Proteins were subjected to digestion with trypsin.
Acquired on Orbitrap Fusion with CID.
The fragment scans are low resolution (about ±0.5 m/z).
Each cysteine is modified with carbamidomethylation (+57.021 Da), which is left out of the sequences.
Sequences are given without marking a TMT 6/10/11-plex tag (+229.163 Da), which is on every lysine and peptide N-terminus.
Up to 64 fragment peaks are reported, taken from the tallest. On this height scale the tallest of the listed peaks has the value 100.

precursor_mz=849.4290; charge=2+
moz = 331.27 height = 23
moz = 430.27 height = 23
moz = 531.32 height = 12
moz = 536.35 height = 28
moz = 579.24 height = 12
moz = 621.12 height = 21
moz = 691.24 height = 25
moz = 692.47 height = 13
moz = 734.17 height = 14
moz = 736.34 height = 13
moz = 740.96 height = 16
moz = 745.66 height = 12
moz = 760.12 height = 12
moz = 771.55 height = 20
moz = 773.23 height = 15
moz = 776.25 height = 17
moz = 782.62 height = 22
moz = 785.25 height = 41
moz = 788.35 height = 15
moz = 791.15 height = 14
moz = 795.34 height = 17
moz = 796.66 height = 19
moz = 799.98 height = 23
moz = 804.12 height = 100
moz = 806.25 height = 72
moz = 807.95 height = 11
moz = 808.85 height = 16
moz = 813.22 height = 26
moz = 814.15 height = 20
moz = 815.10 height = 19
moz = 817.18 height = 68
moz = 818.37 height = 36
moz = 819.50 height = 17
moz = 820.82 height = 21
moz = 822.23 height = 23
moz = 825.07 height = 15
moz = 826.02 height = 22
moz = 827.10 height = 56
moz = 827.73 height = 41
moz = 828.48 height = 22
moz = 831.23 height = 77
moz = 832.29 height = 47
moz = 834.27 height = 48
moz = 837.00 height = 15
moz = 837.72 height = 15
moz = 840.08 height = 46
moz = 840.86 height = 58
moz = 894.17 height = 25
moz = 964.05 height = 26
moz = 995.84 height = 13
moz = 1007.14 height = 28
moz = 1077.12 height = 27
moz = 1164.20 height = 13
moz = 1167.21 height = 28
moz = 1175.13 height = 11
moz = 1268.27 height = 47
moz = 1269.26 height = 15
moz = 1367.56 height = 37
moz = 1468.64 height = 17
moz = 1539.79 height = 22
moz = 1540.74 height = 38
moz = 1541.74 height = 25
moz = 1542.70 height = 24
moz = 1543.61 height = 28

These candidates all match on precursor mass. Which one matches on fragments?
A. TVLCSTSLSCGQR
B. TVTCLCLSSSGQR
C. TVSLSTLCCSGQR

Answer: B (TVTCLCLSSSGQR).

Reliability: confident
Fragment assignments:
621.12 y6
691.24 b4
734.17 y7
776.25 a5
804.12 b5
840.08 parent-18^2
894.17 y8
964.05 b6
1007.14 y9
1077.12 b7
1164.20 b8
1167.21 y10
1268.27 y11
1269.26 y11 isotope
1367.56 y12